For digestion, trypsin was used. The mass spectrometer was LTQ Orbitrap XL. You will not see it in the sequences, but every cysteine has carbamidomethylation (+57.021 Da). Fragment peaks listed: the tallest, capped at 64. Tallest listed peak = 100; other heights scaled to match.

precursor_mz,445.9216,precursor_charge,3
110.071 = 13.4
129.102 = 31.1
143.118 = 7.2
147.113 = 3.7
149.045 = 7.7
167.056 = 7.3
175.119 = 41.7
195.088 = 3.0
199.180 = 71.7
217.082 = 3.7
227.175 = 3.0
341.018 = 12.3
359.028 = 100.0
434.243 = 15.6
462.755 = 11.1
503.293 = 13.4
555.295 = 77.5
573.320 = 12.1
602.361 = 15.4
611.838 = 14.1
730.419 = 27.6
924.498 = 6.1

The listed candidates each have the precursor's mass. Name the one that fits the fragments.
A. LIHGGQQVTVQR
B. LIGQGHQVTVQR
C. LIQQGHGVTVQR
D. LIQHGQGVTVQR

B, i.e. LIGQGHQVTVQR.

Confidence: confident, 99%
Peak labels:
175.119 → y1
503.293 → y4
602.361 → y5
730.419 → y6
434.243 → y7++
924.498 → y8
462.755 → y8++
555.295 → y10++
611.838 → y11++
227.175 → b2
199.180 → a2
195.088 → internal GH
110.071 → H immonium